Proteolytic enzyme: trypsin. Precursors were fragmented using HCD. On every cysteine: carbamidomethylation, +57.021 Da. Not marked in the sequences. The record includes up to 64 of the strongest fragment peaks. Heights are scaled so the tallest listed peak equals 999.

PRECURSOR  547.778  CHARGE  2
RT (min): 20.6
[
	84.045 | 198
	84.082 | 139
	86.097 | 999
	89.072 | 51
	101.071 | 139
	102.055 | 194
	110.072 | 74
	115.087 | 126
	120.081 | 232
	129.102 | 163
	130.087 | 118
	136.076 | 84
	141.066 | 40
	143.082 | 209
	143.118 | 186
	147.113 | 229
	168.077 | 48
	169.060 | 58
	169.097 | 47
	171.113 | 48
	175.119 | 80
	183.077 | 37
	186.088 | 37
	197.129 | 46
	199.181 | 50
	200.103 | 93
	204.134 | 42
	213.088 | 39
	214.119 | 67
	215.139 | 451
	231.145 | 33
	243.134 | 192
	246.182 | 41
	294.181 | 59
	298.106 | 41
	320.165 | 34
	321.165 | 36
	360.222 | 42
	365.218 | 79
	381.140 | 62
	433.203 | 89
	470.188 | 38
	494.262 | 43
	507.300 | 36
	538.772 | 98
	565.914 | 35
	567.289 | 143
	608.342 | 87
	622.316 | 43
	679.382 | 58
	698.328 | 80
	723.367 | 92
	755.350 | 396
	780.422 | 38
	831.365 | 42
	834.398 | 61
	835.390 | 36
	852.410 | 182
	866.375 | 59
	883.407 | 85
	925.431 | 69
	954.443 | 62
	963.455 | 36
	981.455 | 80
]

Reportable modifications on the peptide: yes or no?
No reportable modification.

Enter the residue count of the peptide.
It contains 10 residues.

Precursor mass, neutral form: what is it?
Applying (m/z − 1.00728) × 2 yields 1093.541 Da.

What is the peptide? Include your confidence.
QGETATFNVK (0.99)

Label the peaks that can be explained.
Imm-E-H2O at 84.045, Imm-K-NH3 at 84.082, a(1) at 101.071, Imm-E at 102.055, Imm-F at 120.081, y(1)-H2O at 129.102, y(1)-NH3 at 130.087, y(1) at 147.113, b(2)-H2O at 168.077, b(2)-NH3 at 169.060, b(2) at 186.088, y(2) at 246.182, b(3)-NH3 at 298.106, y(3) at 360.222, b(5)-NH3 at 470.188, y(4) at 507.300, parent-H2O++ at 538.772, y(5) at 608.342, y(6) at 679.382, y(7) at 780.422, b(8)-H2O at 831.365